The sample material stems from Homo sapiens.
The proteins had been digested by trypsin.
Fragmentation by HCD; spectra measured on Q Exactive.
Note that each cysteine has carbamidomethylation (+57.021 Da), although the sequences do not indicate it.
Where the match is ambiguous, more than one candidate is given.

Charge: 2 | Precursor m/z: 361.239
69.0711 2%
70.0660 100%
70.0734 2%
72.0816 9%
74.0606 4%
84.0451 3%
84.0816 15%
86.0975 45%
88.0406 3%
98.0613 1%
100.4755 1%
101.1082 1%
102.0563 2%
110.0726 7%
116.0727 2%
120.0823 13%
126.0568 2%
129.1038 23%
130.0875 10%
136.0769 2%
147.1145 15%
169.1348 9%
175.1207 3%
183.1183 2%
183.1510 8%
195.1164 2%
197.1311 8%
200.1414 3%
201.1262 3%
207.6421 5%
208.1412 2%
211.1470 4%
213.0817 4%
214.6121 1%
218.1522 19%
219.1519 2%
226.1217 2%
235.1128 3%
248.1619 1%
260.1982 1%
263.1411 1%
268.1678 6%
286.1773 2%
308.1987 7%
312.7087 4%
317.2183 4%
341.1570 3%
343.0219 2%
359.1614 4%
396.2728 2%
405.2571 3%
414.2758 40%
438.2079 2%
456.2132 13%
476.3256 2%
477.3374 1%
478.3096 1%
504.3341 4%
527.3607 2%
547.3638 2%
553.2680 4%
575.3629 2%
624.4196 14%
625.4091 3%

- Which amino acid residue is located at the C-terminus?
  Lysine (K)

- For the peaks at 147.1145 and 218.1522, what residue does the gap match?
  That is a gap of 71.0377, so it matches alanine (A) (residue mass 71.0371).

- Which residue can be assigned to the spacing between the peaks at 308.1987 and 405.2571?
  That is a gap of 97.0584, so it matches proline (P) (residue mass 97.0528).

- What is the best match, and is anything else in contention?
  PPIPVAK
Estimated probability: 98%

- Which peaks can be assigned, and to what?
  70.0660 -> imm P, 86.0975 -> imm L/I, 414.2758 -> y4, 129.1038 -> y1-H2O, 218.1522 -> y2, 147.1145 -> y1, 84.0816 -> imm K-NH3, 624.4196 -> y6, 130.0875 -> y1-NH3, 72.0816 -> imm V, 169.1348 -> PV-CO internal, 197.1311 -> PV internal, 183.1510 -> PI-CO internal, 308.1987 -> b3, 268.1678 -> PVA internal, 207.6421 -> y4^2, 312.7087 -> y6^2, 211.1470 -> PI internal, 317.2183 -> y3, 200.1414 -> y2-H2O, 405.2571 -> b4, 201.1262 -> y2-NH3, 527.3607 -> y5, 547.3638 -> a6, 575.3629 -> b6, 208.1412 -> y4^2 M+1, 195.1164 -> b2, 478.3096 -> PIPVA internal, 101.1082 -> imm K

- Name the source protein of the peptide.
  Protein disulfide-isomerase A4 (PDIA4, P13667), residues 113 to 119 (shared; other genes: 1).

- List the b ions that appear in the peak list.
  b2, b3, b4 and b6.

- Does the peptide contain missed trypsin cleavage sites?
  No site was missed.

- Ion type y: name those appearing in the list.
  y1, y2, y3, y4, y5 and y6.